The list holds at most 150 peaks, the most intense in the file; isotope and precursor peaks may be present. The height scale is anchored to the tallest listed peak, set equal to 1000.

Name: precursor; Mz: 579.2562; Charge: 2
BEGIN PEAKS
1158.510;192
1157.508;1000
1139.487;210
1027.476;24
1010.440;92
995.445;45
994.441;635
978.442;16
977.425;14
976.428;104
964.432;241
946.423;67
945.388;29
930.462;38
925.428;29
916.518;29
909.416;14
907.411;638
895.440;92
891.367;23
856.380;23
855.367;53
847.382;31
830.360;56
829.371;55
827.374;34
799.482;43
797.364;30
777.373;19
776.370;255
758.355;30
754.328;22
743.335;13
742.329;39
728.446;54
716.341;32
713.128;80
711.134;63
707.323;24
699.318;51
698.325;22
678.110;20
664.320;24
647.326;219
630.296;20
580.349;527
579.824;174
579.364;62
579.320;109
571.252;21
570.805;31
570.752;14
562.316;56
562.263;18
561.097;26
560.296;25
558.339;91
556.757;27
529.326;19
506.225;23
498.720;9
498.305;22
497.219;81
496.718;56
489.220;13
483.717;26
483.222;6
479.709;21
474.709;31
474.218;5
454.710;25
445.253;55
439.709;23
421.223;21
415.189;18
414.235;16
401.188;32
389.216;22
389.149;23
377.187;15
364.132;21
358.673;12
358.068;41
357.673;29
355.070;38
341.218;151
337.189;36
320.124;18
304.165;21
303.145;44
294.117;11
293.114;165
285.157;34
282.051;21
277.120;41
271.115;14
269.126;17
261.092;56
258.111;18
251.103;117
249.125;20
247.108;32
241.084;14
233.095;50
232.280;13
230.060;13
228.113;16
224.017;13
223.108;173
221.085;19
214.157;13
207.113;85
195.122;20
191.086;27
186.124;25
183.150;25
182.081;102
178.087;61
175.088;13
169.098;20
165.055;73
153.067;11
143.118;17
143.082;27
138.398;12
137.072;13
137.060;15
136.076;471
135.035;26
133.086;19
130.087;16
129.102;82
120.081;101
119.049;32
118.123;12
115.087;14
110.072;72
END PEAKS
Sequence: YSMESRTHF
Estimated probability: 0.99
Formula: C50H72N14O16S
Calculated monoisotopic mass: 1156.4971 Da
Precursor error: +0.6 ppm
Intensity explained: 48%
Backbone bonds with an ion: 7 of 8
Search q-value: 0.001
Protein: Tetratricopeptide repeat protein 39A (TTC39A, Q5SRH9)
Peak assignments: 303.145 -> y2 | 560.296 -> y4 | 647.326 -> y5 | 776.370 -> y6 | 907.411 -> y7 | 994.441 -> y8 | 251.103 -> b2 | 855.367 -> b7 | 496.718 -> b8++ | 630.296 -> y5-NH3 | 758.355 -> y6-H2O | 976.428 -> y8-H2O | 233.095 -> b2-H2O | 364.132 -> b3-H2O | 223.108 -> a2 | 827.374 -> a7 | 1157.508 -> precursor | 261.092 -> int ME | 110.072 -> imm. H | 120.081 -> imm. F | 136.076 -> imm. Y | 777.373 -> y6 13C | 977.425 -> y8-H2O 13C | 995.445 -> y8 13C | 1158.510 -> precursor 13C

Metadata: The analysed material came from Homo sapiens. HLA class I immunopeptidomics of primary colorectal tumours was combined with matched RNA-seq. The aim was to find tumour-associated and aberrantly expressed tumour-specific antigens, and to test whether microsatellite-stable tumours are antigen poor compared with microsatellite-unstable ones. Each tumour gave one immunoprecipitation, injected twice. Experimental condition: material: primary tumor tissue (colon); clinical group: colorectal adenocarcinoma; extract: HLA class I peptides (W6/32 immunoprecipitation). There was no protease digestion in this experiment. The peptides were measured on Orbitrap Ascend.